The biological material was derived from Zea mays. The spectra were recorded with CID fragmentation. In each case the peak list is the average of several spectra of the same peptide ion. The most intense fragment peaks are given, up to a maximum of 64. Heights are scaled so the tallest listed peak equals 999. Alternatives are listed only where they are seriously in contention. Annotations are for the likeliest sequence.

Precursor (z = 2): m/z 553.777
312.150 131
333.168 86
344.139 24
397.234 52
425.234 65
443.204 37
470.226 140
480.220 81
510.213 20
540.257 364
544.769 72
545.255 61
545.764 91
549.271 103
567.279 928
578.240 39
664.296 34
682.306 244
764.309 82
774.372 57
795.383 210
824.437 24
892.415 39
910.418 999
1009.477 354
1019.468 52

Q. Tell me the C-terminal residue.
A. Lysine (K)

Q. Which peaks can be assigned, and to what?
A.
  333.168 y3 +GEK
  470.226 y4 +H
  567.279 y5 +P
  682.306 y6 +D
  795.383 y7 +L
  910.418 y8 +D
  1009.477 y9 +V
  312.150 b3 +PVD
  425.234 b4 +L
  540.257 b5 +D
  774.372 b7 +PH
  549.271 y5-H2O
  664.296 y6-H2O
  892.415 y8-H2O
  397.234 a4
  544.769 prec-H2O^2
  545.255 prec-NH3^2
  344.139 int DLD
  443.204 int VDLD

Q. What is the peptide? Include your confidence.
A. PVDLDPHGEK 99%

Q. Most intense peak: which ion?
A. Peak m/z 910.418 -> y8: the last 8 residues (DLDPHGEK), charge 1+.

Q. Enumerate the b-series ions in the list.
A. b3, b4, b5 and b7.